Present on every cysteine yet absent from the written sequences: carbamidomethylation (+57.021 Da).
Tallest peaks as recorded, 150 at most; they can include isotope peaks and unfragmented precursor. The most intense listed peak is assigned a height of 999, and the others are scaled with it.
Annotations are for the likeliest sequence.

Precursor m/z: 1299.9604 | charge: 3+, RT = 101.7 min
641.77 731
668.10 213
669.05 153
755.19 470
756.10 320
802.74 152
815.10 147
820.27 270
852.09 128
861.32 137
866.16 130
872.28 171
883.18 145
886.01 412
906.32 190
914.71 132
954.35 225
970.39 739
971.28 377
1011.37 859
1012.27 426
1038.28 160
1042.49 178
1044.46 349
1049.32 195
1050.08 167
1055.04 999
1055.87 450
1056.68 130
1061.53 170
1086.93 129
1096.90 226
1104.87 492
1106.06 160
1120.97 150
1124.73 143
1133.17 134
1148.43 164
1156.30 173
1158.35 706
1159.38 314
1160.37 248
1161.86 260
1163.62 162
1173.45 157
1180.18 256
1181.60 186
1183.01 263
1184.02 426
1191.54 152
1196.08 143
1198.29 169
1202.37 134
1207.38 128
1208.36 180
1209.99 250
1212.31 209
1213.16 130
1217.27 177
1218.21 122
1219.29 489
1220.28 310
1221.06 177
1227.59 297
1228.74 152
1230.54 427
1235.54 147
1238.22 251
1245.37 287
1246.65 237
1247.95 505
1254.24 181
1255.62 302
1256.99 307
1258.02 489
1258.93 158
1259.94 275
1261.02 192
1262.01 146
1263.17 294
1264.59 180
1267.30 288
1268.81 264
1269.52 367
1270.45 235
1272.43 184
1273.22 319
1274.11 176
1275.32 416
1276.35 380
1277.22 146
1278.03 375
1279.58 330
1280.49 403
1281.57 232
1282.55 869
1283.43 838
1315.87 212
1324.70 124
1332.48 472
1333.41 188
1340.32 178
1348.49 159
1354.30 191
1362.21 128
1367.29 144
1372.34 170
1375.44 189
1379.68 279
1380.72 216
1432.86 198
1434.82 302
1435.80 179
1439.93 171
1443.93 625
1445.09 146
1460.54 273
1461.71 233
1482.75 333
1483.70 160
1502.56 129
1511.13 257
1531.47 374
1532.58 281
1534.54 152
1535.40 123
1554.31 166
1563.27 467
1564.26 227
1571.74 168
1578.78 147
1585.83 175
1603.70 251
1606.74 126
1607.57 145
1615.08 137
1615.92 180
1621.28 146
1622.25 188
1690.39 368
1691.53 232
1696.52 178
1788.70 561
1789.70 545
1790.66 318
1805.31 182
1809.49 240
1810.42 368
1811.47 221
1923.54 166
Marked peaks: 668.10 -> y6; 755.19 -> y7; 883.18 -> y8; 954.35 -> y9; 1011.37 -> y10; 1158.35 -> y11; 1055.04 -> y18 2+; 1104.87 -> y19 2+; 1184.02 -> y21 2+; 1482.75 -> y27 2+; 820.27 -> b7; 1148.43 -> b10; 1332.48 -> b12; 1460.54 -> b13; 1531.47 -> b14; 1788.70 -> b17; 1044.46 -> b19 2+; 1181.60 -> b21 2+; 1263.17 -> b22 2+; 1443.93 -> b25 2+; 1571.74 -> b28 2+; 1615.08 -> b29 2+; 1202.37 -> b11-NH3; 1219.29 -> y22 2+ or b11; 1012.27 -> y10 13C; 1159.38 -> y11 13C; 1333.41 -> b12 13C; 1461.71 -> b13 13C; 1532.58 -> b14 13C; 1789.70 -> b17 13C
Assignment: DLDKANYLSQALQAGTVWINCYDVFGAQSPFGGYK selected as M+1
Confidence: 85%
Close rivals: anything else (confidence 15%)
Formula: C177H258N44O54S; Monoisotopic mass: 3895.8516 Da; Intensity explained: 28%; Backbone bonds with an ion: 17 of 34; Neutral mass: 3896.859 Da (M+1 peak); Order not shown by the fragments: D1-Y7, S9-Q10, A11-L12, G15-T16, W18-I19, N20-C21, D23-V24, P30-K35

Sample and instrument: Proteolytic enzyme: trypsin. Fragment ions were generated by CID. Fragment m/z values are accurate only to about 0.5.